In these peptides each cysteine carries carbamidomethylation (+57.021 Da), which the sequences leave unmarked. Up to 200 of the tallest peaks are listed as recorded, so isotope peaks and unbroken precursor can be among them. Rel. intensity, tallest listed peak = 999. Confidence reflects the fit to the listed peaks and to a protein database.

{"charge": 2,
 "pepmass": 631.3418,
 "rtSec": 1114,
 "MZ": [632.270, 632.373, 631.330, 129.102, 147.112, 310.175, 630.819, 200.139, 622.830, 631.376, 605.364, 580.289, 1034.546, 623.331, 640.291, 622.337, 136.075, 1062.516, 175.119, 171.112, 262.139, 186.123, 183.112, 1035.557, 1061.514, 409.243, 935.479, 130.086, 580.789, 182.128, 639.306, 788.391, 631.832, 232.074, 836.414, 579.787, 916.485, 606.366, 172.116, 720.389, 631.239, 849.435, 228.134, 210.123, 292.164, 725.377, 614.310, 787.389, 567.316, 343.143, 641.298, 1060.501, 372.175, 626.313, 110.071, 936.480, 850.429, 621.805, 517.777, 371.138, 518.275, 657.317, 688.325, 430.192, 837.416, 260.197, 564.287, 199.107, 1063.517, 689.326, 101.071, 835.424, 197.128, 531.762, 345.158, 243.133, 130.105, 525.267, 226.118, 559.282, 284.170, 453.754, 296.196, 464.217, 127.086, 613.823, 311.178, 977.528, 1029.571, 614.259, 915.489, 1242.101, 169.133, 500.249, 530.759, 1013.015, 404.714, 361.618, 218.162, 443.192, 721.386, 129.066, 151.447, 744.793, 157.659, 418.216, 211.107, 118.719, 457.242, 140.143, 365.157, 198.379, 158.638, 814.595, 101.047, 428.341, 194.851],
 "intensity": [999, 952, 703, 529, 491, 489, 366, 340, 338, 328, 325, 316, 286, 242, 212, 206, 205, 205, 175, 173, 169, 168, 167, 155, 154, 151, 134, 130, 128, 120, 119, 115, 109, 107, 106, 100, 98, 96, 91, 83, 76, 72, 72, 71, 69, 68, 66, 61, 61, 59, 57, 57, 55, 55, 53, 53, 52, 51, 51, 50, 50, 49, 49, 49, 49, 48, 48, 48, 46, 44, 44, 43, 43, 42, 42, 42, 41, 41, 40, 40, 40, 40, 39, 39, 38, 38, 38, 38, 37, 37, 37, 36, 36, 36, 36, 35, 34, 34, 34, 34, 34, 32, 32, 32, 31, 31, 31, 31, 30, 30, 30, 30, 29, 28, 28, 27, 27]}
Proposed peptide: QVGKEDPVVYK
Assignment confidence: 99%
PTMs: none
Error: -1.9 ppm
Share of listed intensity explained: 43%
Cleavages seen: 9 of 10
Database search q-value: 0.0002
Order not shown by the fragments: P7-V8
Annotated peaks: 101.07 = a1 | 129.10 = y1-H2O | 130.09 = y1-NH3 | 130.11 = y1-H2O isotope | 136.08 = Imm-Y | 147.11 = y1 | 169.13 = PV-CO internal | 186.12 = GK internal | 197.13 = PV internal | 200.14 = a2 | 210.12 = b2-H2O | 211.11 = b2-NH3 | 228.13 = b2 | 292.16 = y2-H2O | 296.20 = PVV internal | 310.18 = y2 | 311.18 = y2 isotope | 409.24 = y3 | 418.22 = b8-H2O 2+ | 430.19 = GKED internal | 517.78 = y9 2+ | 518.28 = y9 2+ isotope | 525.27 = b5-NH3 | 567.32 = y10 2+ | 605.36 = y5 | 606.37 = y5 isotope | 622.34 = precursor-H2O 2+ | 622.83 = precursor-NH3 2+ | 623.33 = precursor-NH3 2+ isotope | 639.31 = b6-H2O | 640.29 = b6-NH3 | 641.30 = b6-NH3 isotope | 657.32 = b6 | 720.39 = y6 | 835.42 = b8-H2O | 836.41 = b8-NH3 | 837.42 = b8-NH3 isotope | 849.44 = y7 | 935.48 = b9-NH3 | 936.48 = b9-NH3 isotope | 977.53 = y8 | 1034.55 = y9 | 1035.56 = y9 isotope

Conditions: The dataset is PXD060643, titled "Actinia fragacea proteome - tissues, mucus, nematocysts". Sample organism: Actinia fragacea. The sample: material: nematocysts; extract: SDT buffer protein extract, trypsin digest. The peptides come from proteins digested with trypsin. Acquisition instrument: Q Exactive HF.